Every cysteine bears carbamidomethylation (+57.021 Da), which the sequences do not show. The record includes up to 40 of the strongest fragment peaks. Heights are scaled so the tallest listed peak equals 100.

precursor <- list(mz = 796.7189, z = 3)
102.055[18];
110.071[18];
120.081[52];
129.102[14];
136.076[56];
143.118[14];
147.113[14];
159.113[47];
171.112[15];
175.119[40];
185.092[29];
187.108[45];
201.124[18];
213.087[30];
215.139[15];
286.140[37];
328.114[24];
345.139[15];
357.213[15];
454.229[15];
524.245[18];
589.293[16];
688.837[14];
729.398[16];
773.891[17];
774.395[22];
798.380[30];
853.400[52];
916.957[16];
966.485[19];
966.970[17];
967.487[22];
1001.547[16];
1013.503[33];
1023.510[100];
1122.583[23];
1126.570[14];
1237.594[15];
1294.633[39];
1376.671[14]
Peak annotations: 175.119 -> y_1 | 589.293 -> y_5 | 1013.503 -> y_9 | 1126.570 -> y_10 | 1376.671 -> y_12 | 688.837 -> y_12^2+ | 773.891 -> y_14^2+ | 966.970 -> y_18^2+ | 213.087 -> b_2 | 328.114 -> b_3 | 286.140 -> y_5-H2O^2+ | 185.092 -> a_2 | 345.139 -> internal-DQT | 102.055 -> imm E | 110.071 -> imm H | 136.076 -> imm Y | 774.395 -> y_14^2+ M+1
Peptide: DPDQTDGLGLSYLSSHIAN[Deamidated]VER (90%)
Mass error: +4.5 ppm
Protein: Gelsolin (GSN, P06396)
Protein's organism: Homo sapiens

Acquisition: Material from Homo sapiens was analysed. The sample: material: formalin-fixed paraffin-embedded tumor tissue; clinical group: diffuse large B-cell lymphoma; mixed: patient tumor and super-SILAC cell line standard; extract: tryptic peptides, strong anion exchange fractionation. Proteins were subjected to digestion with trypsin. Fragmentation by HCD.